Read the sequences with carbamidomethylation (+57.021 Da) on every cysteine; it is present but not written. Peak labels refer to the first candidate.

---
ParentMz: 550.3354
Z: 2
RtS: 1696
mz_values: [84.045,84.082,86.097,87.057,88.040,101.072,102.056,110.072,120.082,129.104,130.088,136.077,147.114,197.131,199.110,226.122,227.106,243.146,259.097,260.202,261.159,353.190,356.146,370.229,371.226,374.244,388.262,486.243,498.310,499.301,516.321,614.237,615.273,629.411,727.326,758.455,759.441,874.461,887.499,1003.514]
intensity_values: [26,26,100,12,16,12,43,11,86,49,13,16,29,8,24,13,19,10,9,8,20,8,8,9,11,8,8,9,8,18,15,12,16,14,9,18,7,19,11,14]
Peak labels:
y1 +K: 147.114
y2 +N: 261.159
y1-17: 130.088
y2-18: 243.146
a2: 129.104
imm Q-17: 84.045
imm K-17: 84.082
imm L/I: 86.097
imm N: 87.057
imm Q: 101.072
Best match: GVTQLAVAVNK (confidence 25%)

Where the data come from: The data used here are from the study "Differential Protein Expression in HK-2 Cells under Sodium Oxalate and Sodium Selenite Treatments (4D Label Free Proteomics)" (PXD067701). The sample originates from Homo sapiens. The digesting enzyme was trypsin. Acquisition: HCD on Q Exactive.